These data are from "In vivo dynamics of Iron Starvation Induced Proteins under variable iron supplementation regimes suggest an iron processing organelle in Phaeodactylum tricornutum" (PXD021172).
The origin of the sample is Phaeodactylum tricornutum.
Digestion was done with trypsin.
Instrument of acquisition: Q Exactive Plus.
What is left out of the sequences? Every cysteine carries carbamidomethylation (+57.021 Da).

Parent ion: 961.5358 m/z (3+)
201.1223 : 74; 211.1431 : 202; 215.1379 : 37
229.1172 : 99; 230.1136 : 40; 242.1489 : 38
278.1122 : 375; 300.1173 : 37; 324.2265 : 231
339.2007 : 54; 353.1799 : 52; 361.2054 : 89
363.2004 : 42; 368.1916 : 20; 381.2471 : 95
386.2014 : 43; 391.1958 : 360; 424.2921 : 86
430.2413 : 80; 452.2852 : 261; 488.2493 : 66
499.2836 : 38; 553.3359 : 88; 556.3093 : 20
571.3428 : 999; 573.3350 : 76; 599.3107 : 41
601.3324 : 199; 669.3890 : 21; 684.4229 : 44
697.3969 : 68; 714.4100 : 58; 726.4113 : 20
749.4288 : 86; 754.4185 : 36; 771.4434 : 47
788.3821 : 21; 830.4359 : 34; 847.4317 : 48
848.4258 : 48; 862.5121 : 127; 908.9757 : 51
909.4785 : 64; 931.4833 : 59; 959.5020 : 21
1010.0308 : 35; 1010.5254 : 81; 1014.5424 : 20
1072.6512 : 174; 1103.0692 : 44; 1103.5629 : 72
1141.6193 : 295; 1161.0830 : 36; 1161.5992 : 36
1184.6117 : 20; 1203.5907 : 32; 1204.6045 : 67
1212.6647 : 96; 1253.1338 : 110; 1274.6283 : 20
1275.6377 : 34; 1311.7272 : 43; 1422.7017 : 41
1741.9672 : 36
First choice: VVTIAGHALPIPSPAFVAPLTEATVPSAR
ID confidence: 90%
Next best: nothing close
Molecular formula: C133H216N34O37
Taxon: Phaeodactylum tricornutum
Measured neutral mass: 2881.586 Da
Stretches of unproven order: V1-A8, P10-I11, P12-F16, P19-L20, E22-V25, P26-R29
Labelled peaks:
201.1223 : 74 "unassigned"; 211.1431 : 202 "unassigned"; 215.1379 : 37 "unassigned"
229.1172 : 99 "unassigned"; 230.1136 : 40 "unassigned"; 242.1489 : 38 "unassigned"
278.1122 : 375 "unassigned"; 300.1173 : 37 "unassigned"; 324.2265 : 231 "unassigned"
339.2007 : 54 "unassigned"; 353.1799 : 52 "unassigned"; 361.2054 : 89 "unassigned"
363.2004 : 42 "unassigned"; 368.1916 : 20 "unassigned"; 381.2471 : 95 "unassigned"
386.2014 : 43 "unassigned"; 391.1958 : 360 "unassigned"; 424.2921 : 86 "unassigned"
430.2413 : 80 "y4"; 452.2852 : 261 "unassigned"; 488.2493 : 66 "unassigned"
499.2836 : 38 "unassigned"; 553.3359 : 88 "unassigned"; 556.3093 : 20 "unassigned"
571.3428 : 999 "unassigned"; 573.3350 : 76 "unassigned"; 599.3107 : 41 "unassigned"
601.3324 : 199 "unassigned"; 669.3890 : 21 "unassigned"; 684.4229 : 44 "unassigned"
697.3969 : 68 "unassigned"; 714.4100 : 58 "unassigned"; 726.4113 : 20 "unassigned"
749.4288 : 86 "b8"; 754.4185 : 36 "unassigned"; 771.4434 : 47 "unassigned"
788.3821 : 21 "unassigned"; 830.4359 : 34 "y8"; 847.4317 : 48 "unassigned"
848.4258 : 48 "unassigned"; 862.5121 : 127 "b9"; 908.9757 : 51 "unassigned"
909.4785 : 64 "unassigned"; 931.4833 : 59 "y9"; 959.5020 : 21 "unassigned"
1010.0308 : 35 "unassigned"; 1010.5254 : 81 "unassigned"; 1014.5424 : 20 "unassigned"
1072.6512 : 174 "b11"; 1103.0692 : 44 "unassigned"; 1103.5629 : 72 "unassigned"
1141.6193 : 295 "y11"; 1161.0830 : 36 "unassigned"; 1161.5992 : 36 "unassigned"
1184.6117 : 20 "unassigned"; 1203.5907 : 32 "unassigned"; 1204.6045 : 67 "unassigned"
1212.6647 : 96 "y12"; 1253.1338 : 110 "unassigned"; 1274.6283 : 20 "unassigned"
1275.6377 : 34 "unassigned"; 1311.7272 : 43 "y13"; 1422.7017 : 41 "unassigned"
1741.9672 : 36 "unassigned"